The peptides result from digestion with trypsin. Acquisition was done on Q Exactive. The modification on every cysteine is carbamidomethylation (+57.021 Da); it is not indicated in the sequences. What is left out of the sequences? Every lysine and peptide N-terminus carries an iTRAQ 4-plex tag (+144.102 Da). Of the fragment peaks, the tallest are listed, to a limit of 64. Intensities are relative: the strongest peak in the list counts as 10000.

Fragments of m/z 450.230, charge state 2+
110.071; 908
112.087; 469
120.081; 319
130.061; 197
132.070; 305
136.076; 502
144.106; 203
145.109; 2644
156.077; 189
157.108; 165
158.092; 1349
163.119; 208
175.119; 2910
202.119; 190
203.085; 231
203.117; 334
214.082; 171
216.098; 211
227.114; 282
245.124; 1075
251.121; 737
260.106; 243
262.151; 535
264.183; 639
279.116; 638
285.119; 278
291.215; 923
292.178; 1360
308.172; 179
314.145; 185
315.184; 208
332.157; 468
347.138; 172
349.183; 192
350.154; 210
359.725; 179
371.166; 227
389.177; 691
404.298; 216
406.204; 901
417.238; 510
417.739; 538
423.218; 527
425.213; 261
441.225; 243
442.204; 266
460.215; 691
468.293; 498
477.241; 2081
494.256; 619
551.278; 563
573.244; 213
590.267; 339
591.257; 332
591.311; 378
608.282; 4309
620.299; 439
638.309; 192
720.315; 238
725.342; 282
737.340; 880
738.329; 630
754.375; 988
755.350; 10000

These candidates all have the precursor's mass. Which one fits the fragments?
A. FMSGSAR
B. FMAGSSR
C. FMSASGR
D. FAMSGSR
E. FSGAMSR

Select B (FMAGSSR).

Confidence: 0.99
Ion assignments: 608.282 y6, 175.119 y1, 145.109 intact tag, 477.241 y5, 292.178 b1, 158.092 y1-17, 245.124 y2-17, 406.204 y4, 389.177 y4-17, 460.215 y5-17, 264.183 a1, 494.256 b3, 551.278 b4, 262.151 y2, 423.218 b2, 112.087 immonium R-17, 332.157 y3-17, 620.299 b5-18, 590.267 y6-18, 591.257 y6-17, 120.081 immonium F, 725.342 b6, 260.106 int. MAG, 441.225 precursor-18^2+, 203.085 int. MA, 216.098 int. AGS, 638.309 b5, 349.183 y3, 347.138 int. MAGS, 157.108 y1-18